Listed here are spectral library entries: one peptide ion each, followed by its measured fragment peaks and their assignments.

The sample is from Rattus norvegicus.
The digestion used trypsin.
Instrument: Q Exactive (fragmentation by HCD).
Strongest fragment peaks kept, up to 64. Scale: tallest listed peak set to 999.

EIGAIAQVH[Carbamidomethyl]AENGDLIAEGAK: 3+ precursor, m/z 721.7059
143.118 380
147.113 292 y1
159.092 172
167.093 88
169.097 178
173.129 84
175.120 175
185.166 154
197.129 331
200.140 120 y2-H2O
201.124 135 y2-NH3
213.160 95
214.119 91
215.139 938 a2
225.124 297 b2-H2O
226.120 104
228.134 245
242.150 292 internal IGA
243.135 108 b2
258.109 106 internal AEG
258.145 155 y3-NH3
275.171 147 y3
276.156 110
282.145 227 b3-H2O
282.182 108
294.151 132
295.140 104
300.794 85
313.188 95 internal IAQ
325.187 199
351.204 97
353.181 266 b4-H2O
371.193 250 b4
393.217 96
396.226 176
404.213 106 y4
475.250 110 y5
492.286 87
552.300 85
608.339 121
661.298 128
691.338 148 y13^2
725.287 119
762.411 106
768.378 94
778.451 112
789.414 999
840.423 293 y16^2
863.467 185
870.497 88
873.445 106
888.493 146
896.968 90 y17^2
897.440 110
934.495 318
960.988 185 y19^2
1047.574 126 b10
1054.562 99
1074.556 91
1187.594 204 y12
1188.578 110
1203.609 157
1215.679 165
1381.670 146 y13
Estimated confidence: 90%